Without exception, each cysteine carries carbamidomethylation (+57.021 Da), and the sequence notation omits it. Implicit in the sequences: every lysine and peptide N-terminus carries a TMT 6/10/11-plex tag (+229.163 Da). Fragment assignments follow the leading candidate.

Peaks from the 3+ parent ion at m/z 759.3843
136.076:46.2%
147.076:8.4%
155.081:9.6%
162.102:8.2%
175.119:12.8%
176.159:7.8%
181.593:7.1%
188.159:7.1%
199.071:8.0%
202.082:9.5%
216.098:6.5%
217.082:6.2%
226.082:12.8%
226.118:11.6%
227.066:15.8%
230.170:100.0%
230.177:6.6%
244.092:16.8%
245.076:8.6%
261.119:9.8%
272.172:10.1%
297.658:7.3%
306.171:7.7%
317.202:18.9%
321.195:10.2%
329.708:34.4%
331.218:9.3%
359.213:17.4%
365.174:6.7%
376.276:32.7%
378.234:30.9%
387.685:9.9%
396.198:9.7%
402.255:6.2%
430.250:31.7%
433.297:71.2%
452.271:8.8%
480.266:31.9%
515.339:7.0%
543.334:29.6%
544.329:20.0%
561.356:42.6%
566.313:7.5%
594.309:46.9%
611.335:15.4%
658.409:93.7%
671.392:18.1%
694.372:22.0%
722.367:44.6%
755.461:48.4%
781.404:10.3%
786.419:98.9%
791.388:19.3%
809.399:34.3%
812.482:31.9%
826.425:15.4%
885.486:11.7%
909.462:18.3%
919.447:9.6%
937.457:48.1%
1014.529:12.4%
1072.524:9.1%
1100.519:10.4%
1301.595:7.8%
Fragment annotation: 376.28 y1 +K; 433.30 y2 +G; 561.36 y3 +Q; 658.41 y4 +P; 329.71 y4^2; 755.46 y5 +P; 378.23 y5^2; 812.48 y6 +G; 317.20 b1 +S; 480.27 b2 +Y; 594.31 b3 +N; 722.37 b4 +Q; 809.40 b5 +S; 937.46 b6 +Q; 1100.52 b7 +Y; 1301.60 b9 +SN; 544.33 y3-NH3; 321.20 y4-NH3^2; 791.39 b5-H2O; 919.45 b6-H2O; 452.27 a2; 566.31 a3; 694.37 a4; 781.40 a5; 909.46 a6; 1072.52 a7; 155.08 int(GP); 202.08 int(SN); 216.10 int(QS); 226.12 int(PQ); 136.08 immonium Y; 230.17 cleaved tag
Top hit: SYNQSQYSNYGPPQGK (almost certain)
Calculated mass: 2275.1275 Da
Mass error: +1.6 ppm
Intensity explained: 67%
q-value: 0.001
Protein: Interleukin enhancer binding factor 3, 90kDa (ILF3, A0A0B8RSR5)
Protein positions: 751-766
Taxon: Sus scrofa
Observed mass: 2275.131 Da
Termini: one end was not made by the enzyme
Order taken from the database: S8-N9

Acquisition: Sample source (organism): Sus scrofa domesticus. Experimental condition: material: lung tissue; tmt mix: control and hydrogen sulfide inhalation lung samples; fraction: fraction 4. Digestion was done with trypsin. Instrument: Orbitrap Fusion Lumos (fragmentation by HCD).